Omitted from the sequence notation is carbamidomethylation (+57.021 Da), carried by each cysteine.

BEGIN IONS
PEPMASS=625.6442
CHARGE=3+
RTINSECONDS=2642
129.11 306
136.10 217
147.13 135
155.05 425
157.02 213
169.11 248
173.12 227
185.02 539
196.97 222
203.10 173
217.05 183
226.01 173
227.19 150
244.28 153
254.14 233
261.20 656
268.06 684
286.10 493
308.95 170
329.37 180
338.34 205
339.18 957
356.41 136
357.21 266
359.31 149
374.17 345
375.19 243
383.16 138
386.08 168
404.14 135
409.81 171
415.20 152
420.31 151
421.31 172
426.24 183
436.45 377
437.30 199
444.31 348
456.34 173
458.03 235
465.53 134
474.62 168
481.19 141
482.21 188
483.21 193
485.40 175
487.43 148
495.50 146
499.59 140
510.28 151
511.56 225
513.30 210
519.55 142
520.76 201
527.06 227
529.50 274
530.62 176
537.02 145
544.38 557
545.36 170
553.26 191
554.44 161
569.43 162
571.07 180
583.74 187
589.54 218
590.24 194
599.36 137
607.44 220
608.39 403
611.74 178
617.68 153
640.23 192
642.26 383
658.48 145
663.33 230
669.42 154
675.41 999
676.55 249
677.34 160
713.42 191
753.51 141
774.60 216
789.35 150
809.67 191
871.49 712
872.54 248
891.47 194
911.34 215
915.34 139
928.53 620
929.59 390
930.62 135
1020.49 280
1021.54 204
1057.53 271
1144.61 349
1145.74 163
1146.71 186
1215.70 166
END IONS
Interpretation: (ac)-AATASSEASEGPVMGLINK
Confidence: very high, 99%
Lower-ranked matches: -
Calculated mass: 1873.9091 Da | Error: +0.9 ppm | Backbone bonds with an ion: 16 of 18
Labelled peaks: y(1) (147.13) | y(2) (261.20) | y(3) (374.17) | y(4) (487.43) | y(5) (544.38) | y(6) (675.41) | y(6)^2 (338.34) | y(7) (774.60) | y(8) (871.49) | y(8)^2 (436.45) | y(9) (928.53) | y(10) (1057.53) | y(10)^2 (529.50) | y(11) (1144.61) | y(12) (1215.70) | y(12)^2 (608.39) | b(2) (185.02) | b(3) (286.10) | b(4) (357.21) | b(5) (444.31) | b(9)^2 (409.81) | y(1)-18 (129.11) | b(4)-18 (339.18) | b(5)-18 (426.24) | b(7)-18 (642.26) | y(5)+i (545.36) | y(6)+i (676.55) | y(8)+i (872.54) | y(9)+i (929.59) | y(11)+i (1145.74)

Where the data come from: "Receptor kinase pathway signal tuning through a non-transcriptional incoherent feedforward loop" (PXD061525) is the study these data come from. Sample species: Arabidopsis thaliana. Conditions of this sample: treatment: CLE45 peptide; material: cotyledons (VISUAL assay); dose: 100 nM; time: 30 min treatment; extract: anti-GFP immunoprecipitate, MAKR5 gel band 60-100 kDa. The protein sample was treated with trypsin for digestion. Mass spectrometer: Orbitrap Fusion. The fragment scans are low resolution (about ±0.5 m/z).